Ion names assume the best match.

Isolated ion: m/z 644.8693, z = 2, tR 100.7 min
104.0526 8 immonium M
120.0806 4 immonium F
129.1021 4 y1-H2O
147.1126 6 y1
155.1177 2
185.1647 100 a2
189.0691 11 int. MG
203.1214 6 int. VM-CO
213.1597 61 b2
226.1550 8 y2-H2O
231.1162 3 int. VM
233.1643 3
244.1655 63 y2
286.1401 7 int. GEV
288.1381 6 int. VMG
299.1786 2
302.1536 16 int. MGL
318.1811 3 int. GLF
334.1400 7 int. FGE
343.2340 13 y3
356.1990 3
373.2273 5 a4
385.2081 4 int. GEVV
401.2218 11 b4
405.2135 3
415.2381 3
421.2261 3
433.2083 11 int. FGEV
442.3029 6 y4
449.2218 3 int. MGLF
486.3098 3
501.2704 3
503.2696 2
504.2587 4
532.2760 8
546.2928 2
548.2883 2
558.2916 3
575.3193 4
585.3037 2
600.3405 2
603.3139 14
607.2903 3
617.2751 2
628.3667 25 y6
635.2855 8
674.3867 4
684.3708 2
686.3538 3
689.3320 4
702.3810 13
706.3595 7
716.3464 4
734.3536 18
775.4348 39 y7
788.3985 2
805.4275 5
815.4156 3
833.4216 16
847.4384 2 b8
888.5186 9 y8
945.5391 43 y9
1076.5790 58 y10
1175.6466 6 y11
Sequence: IVMGLFGEVVPK
Estimated probability: 99%
Modifications: none; Formula: C61H101N13O15S; Calculated mass: 1287.7261 Da; Error: -1.6 ppm; Explained intensity: 77%; Bond coverage: 10 of 11; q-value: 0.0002

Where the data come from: Species of origin: Arabidopsis thaliana. The sample: genotype: DCS3 overexpression (HA tag); treatment: immunoprecipitation bait DCS3 (HA tag). The digestion used trypsin. The measurements used Orbitrap Fusion as the mass spectrometer and HCD for fragmentation.